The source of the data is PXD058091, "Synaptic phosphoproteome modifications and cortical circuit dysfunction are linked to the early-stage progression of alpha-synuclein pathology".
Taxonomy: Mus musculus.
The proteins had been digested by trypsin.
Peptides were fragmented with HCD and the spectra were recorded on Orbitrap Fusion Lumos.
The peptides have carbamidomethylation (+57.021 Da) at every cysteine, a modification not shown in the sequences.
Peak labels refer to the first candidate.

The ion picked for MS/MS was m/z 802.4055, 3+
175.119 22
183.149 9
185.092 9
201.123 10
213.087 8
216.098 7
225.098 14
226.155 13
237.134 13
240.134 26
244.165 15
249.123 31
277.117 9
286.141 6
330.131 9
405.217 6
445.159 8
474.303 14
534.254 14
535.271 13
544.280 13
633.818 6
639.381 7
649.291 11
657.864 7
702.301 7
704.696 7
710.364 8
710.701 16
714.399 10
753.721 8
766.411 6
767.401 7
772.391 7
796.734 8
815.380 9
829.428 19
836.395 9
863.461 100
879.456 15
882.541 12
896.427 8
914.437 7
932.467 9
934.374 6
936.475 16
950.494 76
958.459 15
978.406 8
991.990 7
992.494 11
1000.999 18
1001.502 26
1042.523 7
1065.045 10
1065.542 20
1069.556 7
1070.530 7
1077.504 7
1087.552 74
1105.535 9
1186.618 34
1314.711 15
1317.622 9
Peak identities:
175.119 y1 +R
474.303 y4 +VSI
766.411 y6 +YE
863.461 y7 +P
950.494 y8 +S
1087.552 y9 +H
544.280 y9^2
1186.618 y10 +V
1314.711 y11 +K
657.864 y11^2
714.399 y12^2 +I
829.428 y14^2 +DD
936.475 y16^2 +DV
1000.999 y17^2 +E
1065.045 y18^2 +K
710.364 y18^3
277.117 b2 +FE
405.217 b3 +K
534.254 b4 +E
649.291 b5 +D
978.406 b8 +VDD
1070.530 y9-17
535.271 y9-18^2
991.990 y17-18^2
992.494 y17-17^2
249.123 a2
796.734 prec-17^3
185.092 internal SP
201.123 internal SI
225.098 internal HS
237.134 internal VH
330.131 internal DVD
445.159 internal DVDD
710.701 y18^3 isotope
1001.502 y17^2 isotope
1065.542 y18^2 isotope
Top candidate: FEKEDVDDIKVHSPYEVSIR
Probability: 99%
Theoretical neutral mass: 2404.1911 Da | Mass error: +1.5 ppm | Bonds covered: 14 of 19 | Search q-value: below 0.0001 | From protein: Synaptosomal-associated protein 47 (Snap47, Q8R570) | Organism: Mus musculus